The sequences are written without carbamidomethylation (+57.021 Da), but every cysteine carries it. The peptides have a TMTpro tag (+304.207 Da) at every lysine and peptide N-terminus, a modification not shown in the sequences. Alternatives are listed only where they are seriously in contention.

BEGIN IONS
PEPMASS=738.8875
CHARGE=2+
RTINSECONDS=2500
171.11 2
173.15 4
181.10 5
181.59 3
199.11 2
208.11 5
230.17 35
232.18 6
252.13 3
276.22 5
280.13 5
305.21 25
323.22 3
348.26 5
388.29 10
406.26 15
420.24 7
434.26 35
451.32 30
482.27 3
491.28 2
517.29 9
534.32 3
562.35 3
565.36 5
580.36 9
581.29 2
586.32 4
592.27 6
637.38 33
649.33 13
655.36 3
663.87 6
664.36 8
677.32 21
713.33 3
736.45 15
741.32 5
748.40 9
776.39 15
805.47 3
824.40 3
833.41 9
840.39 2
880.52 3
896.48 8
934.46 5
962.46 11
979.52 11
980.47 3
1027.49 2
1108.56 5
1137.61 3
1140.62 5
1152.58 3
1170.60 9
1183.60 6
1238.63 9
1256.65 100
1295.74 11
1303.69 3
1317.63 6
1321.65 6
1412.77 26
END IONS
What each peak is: y1 +K 451.32 | y2 +E 580.36 | y3 +G 637.38 | y4 +V 736.45 | y5 +C 896.48 | b1 +E 434.26 | b2 +M(ox) 581.29 | b3 +C 741.32 | b4 +V 840.39 | y2-H2O 562.35 | y6-CH4SO 979.52 | b2-CH4SO 517.29 | b3-CH4SO 677.32 | b4-CH4SO 776.39 | b5-CH4SO 833.41 | b6-CH4SO 962.46 | a1 406.26 | a3 713.33 | whole tag 305.21
Sequence: EM(ox)CVGEK (confidence 99%)
Mods: oxidation on M2; Calculated monoisotopic mass: 1475.7609 Da; Error: -0.3 ppm; Bond coverage: 6 of 6; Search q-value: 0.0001; Protein match: Peptidyl-prolyl cis-trans isomerase FKBP9 (Fkbp9, Q9Z247); Residues: 435-441; Stretches of unproven order: none

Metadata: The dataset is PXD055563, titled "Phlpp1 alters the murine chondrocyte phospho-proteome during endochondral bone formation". Organism: Mus musculus. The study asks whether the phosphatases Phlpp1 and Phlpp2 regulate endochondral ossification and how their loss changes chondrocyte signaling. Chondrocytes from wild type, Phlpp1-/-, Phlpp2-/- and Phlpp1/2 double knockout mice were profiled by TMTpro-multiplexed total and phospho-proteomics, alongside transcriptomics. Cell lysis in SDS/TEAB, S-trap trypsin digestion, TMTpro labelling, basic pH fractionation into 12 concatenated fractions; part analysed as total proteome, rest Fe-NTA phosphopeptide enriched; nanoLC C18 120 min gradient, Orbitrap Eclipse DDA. Digestion protease: trypsin.